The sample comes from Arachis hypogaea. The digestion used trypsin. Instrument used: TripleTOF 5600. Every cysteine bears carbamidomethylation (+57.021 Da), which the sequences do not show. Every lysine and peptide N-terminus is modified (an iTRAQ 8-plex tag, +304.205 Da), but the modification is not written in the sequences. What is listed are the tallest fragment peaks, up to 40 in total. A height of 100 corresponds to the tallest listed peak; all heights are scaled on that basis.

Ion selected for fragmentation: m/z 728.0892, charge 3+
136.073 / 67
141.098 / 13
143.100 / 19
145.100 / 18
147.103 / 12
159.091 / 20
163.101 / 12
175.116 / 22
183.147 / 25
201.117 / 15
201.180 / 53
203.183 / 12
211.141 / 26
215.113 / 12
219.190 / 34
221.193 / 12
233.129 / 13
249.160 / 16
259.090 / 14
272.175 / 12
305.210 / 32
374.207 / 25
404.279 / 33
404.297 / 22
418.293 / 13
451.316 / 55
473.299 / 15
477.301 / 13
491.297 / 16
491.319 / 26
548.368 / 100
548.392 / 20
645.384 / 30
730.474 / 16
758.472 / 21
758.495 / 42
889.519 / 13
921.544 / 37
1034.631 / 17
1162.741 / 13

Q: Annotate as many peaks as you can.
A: 451.32 = y1 +K; 548.37 = y2 +P; 404.28 = b1 +V; 491.32 = b2 +S; 645.38 = b4 +PG; 758.47 = b5 +I; 921.54 = b6 +Y; 1034.63 = b7 +L; 473.30 = b2-H2O; 730.47 = a5; 374.21 = int. PLY; 136.07 = immonium Y; 305.21 = tag ion

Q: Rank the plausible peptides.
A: VSPGIYLQPLYVPK, 99%

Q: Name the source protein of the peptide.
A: Pectinesterase (Ahy_B10g105458, A0A444X8G1), residues 39 to 52; number of other genes with the same peptide: 1.

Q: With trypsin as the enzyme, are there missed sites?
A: None.